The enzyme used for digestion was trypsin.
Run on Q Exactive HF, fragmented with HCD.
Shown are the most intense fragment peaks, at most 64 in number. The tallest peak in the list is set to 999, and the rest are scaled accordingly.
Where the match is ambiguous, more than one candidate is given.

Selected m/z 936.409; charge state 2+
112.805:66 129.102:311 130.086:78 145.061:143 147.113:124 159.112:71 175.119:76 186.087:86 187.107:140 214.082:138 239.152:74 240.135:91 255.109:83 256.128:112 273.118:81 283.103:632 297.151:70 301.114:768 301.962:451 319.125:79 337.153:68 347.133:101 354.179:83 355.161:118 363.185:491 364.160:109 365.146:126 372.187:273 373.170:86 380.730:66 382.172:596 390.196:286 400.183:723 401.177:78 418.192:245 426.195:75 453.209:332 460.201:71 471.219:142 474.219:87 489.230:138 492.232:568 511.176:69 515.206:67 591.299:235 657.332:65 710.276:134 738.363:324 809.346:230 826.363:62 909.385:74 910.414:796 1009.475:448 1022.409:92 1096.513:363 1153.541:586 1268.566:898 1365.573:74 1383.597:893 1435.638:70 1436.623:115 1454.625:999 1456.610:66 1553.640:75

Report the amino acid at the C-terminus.
Lysine, i.e. K.

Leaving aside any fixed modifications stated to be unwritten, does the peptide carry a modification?
Modified: yes (deamidation on N8).

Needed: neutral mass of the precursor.
Take the m/z, subtract 1.00728, multiply what remains by 2, and you get 1870.803 Da.

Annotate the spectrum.
mz,ion
147.113,y1+ +K
363.185,y3+ +SE
492.232,y4+ +E
591.299,y5+ +V
738.363,y6+ +F
910.414,y8+ +GD
1009.475,y9+ +V
1096.513,y10+ +S
1153.541,y11+ +G
1268.566,y12+ +N(+0.98)
1383.597,y13+ +D
1454.625,y14+ +A
145.061,b2+ +GS
319.125,b4+ +SS
418.192,b5+ +V
489.230,b6+ +A
129.102,y1-H2O+
130.086,y1-NH3+
474.219,y4-H2O+
1365.573,y13-H2O+
1436.623,y14-H2O+
214.082,b3-H2O+
301.114,b4-H2O+
400.183,b5-H2O+
471.219,b6-H2O+
390.196,a5+
159.112,internal-SV-CO
187.107,internal-SV
373.170,internal-SVAD

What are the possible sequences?
GSSSVADN(+0.98)GSVGDFVESEK
P(correct): 0.99
Other contenders: none